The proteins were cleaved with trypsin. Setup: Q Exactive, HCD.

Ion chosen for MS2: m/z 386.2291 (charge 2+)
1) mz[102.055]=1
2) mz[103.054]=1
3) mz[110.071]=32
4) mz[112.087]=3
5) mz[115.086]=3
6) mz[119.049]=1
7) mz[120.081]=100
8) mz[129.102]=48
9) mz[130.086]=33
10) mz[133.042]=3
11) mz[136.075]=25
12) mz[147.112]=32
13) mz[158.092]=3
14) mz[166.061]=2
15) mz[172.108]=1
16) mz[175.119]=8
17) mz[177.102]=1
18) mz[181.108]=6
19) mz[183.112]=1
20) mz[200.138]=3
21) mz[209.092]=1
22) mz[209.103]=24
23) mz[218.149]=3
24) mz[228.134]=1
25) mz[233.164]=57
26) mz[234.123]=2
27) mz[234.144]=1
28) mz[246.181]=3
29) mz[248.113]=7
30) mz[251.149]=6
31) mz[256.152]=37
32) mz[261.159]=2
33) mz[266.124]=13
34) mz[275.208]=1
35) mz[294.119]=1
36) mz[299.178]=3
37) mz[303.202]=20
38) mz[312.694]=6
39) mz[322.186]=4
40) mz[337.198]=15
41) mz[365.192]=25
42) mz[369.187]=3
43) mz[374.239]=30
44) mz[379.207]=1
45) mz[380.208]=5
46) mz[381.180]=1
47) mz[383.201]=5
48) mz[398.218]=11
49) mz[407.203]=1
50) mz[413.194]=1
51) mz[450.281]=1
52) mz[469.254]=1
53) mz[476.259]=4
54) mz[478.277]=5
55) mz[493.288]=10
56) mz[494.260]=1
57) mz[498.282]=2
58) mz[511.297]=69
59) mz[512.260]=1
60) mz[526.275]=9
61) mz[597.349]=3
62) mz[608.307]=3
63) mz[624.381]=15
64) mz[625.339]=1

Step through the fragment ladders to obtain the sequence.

The precursor has m/z 386.2291 and charge 2+, which gives a neutral mass of 770.444 Da.

In the y series, reading runs from the C-terminus and begins at water plus a proton (19.018):
y1 147.112: +128.094 = K
y2 246.181: +99.069 = V
y3 303.202: +57.021 = G
y4 374.239: +71.037 = A
y5 511.297: +137.058 = H
y6 624.381: +113.084 = L/I
From the end of the y ladder to the whole peptide (MH+): 147.07 = F

The b series is read from the N-terminus and starts from a proton (1.007):
b2 261.159: +260.152 = perhaps F + L/I (order unknown)
b3 398.218: +137.059 = H
b4 469.254: +71.036 = A
b5 526.275: +57.021 = G
b6 625.339: +99.064 = V
Gap between the last b ion and the whole peptide (MH+, less water): 128.10 = K

This spectrum was matched to FIHAGVK, which has a computed mass of 770.444 Da. These steps cannot tell L from I.

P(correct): 0.99
Peak assignments:
mz,ion
110.071,immonium H
120.081,immonium F
129.102,y1-H2O
130.086,y1-NH3
147.112,y1
181.108,HA-CO internal
209.103,HA internal
228.134,AGV internal
233.164,a2
246.181,y2
251.149,IH internal
256.152,y5(2+)
261.159,b2
266.124,HAG internal
303.202,y3
312.694,y6(2+)
322.186,IHA internal
365.192,HAGV internal
374.239,y4
379.207,IHAG internal
380.208,b3-H2O
398.218,b3
469.254,b4
498.282,a5
511.297,y5
526.275,b5
597.349,a6
624.381,y6
625.339,b6